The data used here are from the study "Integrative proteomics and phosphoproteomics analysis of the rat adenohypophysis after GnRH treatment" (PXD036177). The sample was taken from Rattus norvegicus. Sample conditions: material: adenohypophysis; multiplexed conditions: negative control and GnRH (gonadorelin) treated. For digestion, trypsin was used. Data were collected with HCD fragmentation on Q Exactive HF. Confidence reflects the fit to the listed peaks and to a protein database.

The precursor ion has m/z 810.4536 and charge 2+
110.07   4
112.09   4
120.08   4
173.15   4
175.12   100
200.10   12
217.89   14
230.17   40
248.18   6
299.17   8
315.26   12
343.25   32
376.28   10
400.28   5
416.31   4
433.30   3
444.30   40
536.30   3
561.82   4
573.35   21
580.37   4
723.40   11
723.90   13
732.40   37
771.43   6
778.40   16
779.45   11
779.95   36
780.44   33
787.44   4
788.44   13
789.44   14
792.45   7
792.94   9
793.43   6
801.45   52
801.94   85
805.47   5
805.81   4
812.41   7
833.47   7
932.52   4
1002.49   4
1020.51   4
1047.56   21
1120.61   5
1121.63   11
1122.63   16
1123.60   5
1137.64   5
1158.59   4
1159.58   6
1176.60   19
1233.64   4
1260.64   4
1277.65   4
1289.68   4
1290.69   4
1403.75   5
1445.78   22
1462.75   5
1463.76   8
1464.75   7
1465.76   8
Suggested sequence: [TMT6plex]-LTPYEVDELRR (0.99)
Modifications: a TMT 6/10/11-plex tag on the N-terminus
Error: +2.8 ppm
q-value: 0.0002
Taxon: Rattus norvegicus
Residues the ladder does not order: P3-E5
Assigned peaks:
175.12,y1
801.94,prec-NH3++
801.45,prec-H2O++
230.17,whole tag
444.30,b2
343.25,b1
1445.78,b10
1047.56,b7
573.35,y4
1176.60,b8
723.90,b10++ isotope
315.26,a1
723.40,b10++
833.47,b5
1159.58,y9-NH3
805.47,a5
1277.65,y10
1290.69,b9 isotope
787.44,y6
112.09,imm. R-NH3
1260.64,y10-NH3
416.31,a2
1158.59,b8-H2O
932.52,b6
1289.68,b9